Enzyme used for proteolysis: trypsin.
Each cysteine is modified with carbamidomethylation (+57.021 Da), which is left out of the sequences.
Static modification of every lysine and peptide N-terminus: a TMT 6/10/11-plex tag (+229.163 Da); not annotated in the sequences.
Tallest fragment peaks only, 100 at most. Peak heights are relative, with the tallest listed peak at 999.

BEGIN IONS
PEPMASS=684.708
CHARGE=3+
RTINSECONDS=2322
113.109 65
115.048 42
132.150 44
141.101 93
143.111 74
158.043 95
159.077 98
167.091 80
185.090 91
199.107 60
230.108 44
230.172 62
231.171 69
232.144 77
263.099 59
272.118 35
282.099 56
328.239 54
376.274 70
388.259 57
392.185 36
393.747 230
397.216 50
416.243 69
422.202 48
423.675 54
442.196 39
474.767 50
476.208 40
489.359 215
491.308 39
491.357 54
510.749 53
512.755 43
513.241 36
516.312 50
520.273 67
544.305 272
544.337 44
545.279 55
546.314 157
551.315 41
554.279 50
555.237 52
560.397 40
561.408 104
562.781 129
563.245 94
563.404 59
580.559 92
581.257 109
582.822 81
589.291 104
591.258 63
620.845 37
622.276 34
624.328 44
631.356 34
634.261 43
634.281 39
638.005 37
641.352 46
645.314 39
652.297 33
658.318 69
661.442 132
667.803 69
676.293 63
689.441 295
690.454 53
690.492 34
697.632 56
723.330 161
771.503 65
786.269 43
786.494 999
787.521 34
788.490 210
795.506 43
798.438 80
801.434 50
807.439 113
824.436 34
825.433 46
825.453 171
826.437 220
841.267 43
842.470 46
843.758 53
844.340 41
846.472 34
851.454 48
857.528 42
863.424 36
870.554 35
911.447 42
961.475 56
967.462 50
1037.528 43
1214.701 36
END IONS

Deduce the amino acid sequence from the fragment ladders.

The precursor at m/z 684.708 with charge 3+ has a neutral mass of 2051.102 Da.

y series, read from the C-terminus, beginning at water plus a proton (19.018):
y1 376.274: +357.256 = K(+229.16)
y2 489.359: +113.085 = L/I
y3 560.397: +71.038 = A
y4 689.441: +129.044 = E
y5 786.494: +97.053 = P
y6 857.528: +71.034 = A
Final y -> MH+: 1194.58 = a gap of unknown composition

b series, N-terminal end first, starting from the mass of a proton (1.007):
b1 416.243: +415.236 = W with the terminal +229.16
b2 544.305: +128.062 = Q
b3 641.352: +97.047 = P
b5 825.453: +184.101 = a gap (could be P + S, in either order)
b7 1037.528: +212.075 = a gap (could be D + P, in either order)

From b 1037.528, y 857.528 and the neutral mass: 158.06 = a gap (could be A + S, or G + T, in either order)

From these steps alone: WQP<184.101><212.075><158.06>APEALK. L = Leu or Ile.

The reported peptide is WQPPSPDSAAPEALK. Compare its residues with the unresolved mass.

PS weighs 184.085, for the gap of 184.101.
PD weighs 212.080, for the gap of 212.075.
SA weighs 158.069, for the gap of 158.06.
The peptide's calculated mass is 2051.109 Da.

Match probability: 0.99
What each peak is: {"y1": 376.274, "y2": 489.359, "y3": 560.397, "y4": 689.441, "y5": 786.494, "y5 2+": 393.747, "y6": 857.528, "b1": 416.243, "b2": 544.305, "b3": 641.352, "b5": 825.453, "b7": 1037.528, "b3-NH3": 624.328, "b5-H2O": 807.439, "a1": 388.259, "a2": 516.312, "internal PSPDSA": 555.237, "internal PPSPDS": 581.257, "cleaved tag": 230.172}